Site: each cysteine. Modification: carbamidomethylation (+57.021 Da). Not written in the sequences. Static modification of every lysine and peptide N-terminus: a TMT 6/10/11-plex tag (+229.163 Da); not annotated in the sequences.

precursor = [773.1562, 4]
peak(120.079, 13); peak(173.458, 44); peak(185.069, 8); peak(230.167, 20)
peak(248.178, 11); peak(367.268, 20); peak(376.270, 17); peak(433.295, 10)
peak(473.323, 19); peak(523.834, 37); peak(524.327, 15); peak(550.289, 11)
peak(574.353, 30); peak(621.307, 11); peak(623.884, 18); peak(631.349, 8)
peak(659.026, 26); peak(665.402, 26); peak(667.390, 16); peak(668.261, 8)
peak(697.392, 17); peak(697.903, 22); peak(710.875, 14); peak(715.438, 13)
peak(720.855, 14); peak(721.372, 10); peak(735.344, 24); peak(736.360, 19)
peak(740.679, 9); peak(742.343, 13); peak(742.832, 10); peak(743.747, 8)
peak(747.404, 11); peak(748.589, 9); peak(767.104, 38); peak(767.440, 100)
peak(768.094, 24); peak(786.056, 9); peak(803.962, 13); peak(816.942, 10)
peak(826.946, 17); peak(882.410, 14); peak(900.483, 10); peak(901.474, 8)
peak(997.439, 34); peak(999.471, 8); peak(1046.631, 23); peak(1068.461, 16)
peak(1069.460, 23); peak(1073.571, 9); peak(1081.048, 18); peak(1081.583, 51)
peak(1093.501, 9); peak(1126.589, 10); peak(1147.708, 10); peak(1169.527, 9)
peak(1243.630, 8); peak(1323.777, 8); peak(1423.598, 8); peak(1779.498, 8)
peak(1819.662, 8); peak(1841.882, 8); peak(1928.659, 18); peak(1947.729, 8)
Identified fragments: y1 +K 376.270, y2^2 +K 367.268, y5^2 +PTD 523.834, y6 +T 1147.708, y6^2 574.353, y7^2 +V 623.884, y8^2 +M[+15.9949] 697.392, y10^2 +NV 803.962, b3 +FED 621.307, b4 +N 735.344, b5 +F 882.410, b6 +D 997.439, b7 +A 1068.461, b8 +T 1169.527, y8-CH4SO^2 665.402, immonium F 120.079, whole tag 230.167
Suggested sequence: FEDNFDATSNLNVM[+15.9949]VTPTDKK - firm
Mods: oxidation on M14
Molecular formula: C127[13C]12H220N29[15N]3O44S
Monoisotopic mass: 3088.5996 Da
Precursor error: -1.2 ppm
Backbone bonds with an ion: 13 of 20
Protein: Oxygen-evolving enhancer protein 2-1, chloroplastic (PSBP1, Q42029)
Protein positions: 126-146
Organism: Arabidopsis thaliana
Precursor neutral mass: 3088.596 Da
Residues whose order the peaks leave open: F1-D3, S9-L11, N12-V13, P17-D19

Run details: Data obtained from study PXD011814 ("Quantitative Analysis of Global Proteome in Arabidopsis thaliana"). Sample species: Arabidopsis thaliana. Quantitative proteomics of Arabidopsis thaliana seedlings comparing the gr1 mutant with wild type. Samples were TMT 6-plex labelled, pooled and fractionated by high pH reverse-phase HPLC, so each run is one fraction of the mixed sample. Sample conditions: material: seedling. The sample was digested using trypsin. Recorded with HCD fragmentation (instrument: Q Exactive).